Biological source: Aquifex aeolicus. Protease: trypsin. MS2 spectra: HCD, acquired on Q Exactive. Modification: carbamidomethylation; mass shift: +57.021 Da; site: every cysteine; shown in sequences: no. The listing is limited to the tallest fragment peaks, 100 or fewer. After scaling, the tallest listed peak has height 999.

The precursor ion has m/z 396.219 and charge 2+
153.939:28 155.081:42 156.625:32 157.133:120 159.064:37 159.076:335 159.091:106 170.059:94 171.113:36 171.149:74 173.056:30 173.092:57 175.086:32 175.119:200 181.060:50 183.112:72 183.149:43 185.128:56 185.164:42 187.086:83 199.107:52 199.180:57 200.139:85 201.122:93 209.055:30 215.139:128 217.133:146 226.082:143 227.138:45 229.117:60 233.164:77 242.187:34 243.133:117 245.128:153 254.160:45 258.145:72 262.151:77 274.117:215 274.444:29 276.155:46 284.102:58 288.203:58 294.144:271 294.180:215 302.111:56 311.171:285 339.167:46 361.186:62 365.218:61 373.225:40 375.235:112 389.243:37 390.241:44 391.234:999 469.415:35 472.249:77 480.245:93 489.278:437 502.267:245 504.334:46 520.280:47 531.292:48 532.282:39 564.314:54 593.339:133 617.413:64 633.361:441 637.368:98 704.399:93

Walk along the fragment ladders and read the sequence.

The precursor at m/z 396.219, charge 2+, has a neutral mass of 790.423 Da.

From a start of water plus a proton (19.018), the y ions read from the C-terminal end:
y2 294.180: +275.162 = perhaps F + K (order unknown)
y3 391.234: +97.054 = P
y4 520.280: +129.046 = E
y5 633.361: +113.081 = L/I
y6 704.399: +71.038 = A
Subtracting the last y ion from MH+: 87.03 = S

Together the steps give SALEP[275.162 Da], with each open stretch written as its mass. Read L as L or I.

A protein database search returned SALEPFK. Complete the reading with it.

FK accounts for the 275.162 gap (calc. 275.163).
The peptide's calculated mass is 790.423 Da.

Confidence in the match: confident
Fragment ions: y2 (294.180), y3 (391.234), y4 (520.280), y5 (633.361), y6 (704.399), b2 (159.076), y3-H2O (373.225), y4-H2O (502.267), b5-H2O (480.245)